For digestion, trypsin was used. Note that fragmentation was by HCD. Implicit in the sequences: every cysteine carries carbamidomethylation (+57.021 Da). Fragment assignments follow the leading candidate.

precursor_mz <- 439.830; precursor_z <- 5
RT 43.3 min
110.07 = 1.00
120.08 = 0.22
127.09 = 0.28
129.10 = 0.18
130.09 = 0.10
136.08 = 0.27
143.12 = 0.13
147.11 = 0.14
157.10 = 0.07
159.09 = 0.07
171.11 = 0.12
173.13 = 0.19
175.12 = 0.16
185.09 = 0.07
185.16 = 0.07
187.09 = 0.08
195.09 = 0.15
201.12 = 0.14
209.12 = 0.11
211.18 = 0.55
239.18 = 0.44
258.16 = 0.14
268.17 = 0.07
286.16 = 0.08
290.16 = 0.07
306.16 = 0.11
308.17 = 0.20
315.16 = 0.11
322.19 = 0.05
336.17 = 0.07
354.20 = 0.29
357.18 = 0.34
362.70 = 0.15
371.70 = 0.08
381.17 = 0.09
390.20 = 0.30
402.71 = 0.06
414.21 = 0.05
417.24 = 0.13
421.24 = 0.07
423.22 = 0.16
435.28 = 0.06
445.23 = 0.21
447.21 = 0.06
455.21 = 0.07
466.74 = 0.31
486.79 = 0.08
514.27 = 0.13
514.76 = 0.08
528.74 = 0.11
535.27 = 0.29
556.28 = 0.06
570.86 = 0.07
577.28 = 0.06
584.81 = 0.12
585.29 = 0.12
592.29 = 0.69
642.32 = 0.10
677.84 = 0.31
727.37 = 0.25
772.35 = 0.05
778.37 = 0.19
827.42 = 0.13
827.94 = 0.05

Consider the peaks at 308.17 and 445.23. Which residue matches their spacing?
Subtraction gives 137.06, which matches the residue mass of histidine (H) (137.06).

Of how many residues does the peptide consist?
It contains 18 residues.

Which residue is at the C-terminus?
The residue is arginine (R).

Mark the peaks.
m/z 110.07: imm(H)
m/z 120.08: imm(F)
m/z 136.08: imm(Y)
m/z 143.12: internal GI-CO
m/z 157.10: internal PS-CO
m/z 171.11: internal GI
m/z 173.13: internal SL-CO
m/z 175.12: y1
m/z 185.09: internal PS
m/z 195.09: b2
m/z 201.12: internal SL
m/z 290.16: b3-H2O
m/z 306.16: b6-H2O^2
m/z 308.17: b3
m/z 315.16: b6^2
m/z 357.18: y7^3
m/z 362.70: b7-H2O^2
m/z 371.70: b7^2
m/z 390.20: y8^3
m/z 402.71: y5^2
m/z 417.24: a4
m/z 421.24: b8^2
m/z 445.23: b4
m/z 466.74: y6^2
m/z 514.27: b10^2
m/z 535.27: y7^2
m/z 642.32: y9^2
m/z 677.84: y10^2
m/z 727.37: y11^2
m/z 827.42: y13^2

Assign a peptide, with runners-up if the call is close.
HGIHPSLVADVHQYFYRR
ID confidence: 99%

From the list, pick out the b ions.
b2, b3, b4, b6, b7, b8 and b10.

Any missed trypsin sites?
Missed cleavage count: 1; located after R17.

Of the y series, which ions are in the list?
y1, y5, y6, y7, y8, y9, y10, y11 and y13.

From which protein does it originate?
Deubiquitinating protein VCPIP1 (VCPIP1, Q96JH7, Homo sapiens), residues 425 to 442 (not unique: other genes encoding it, 1).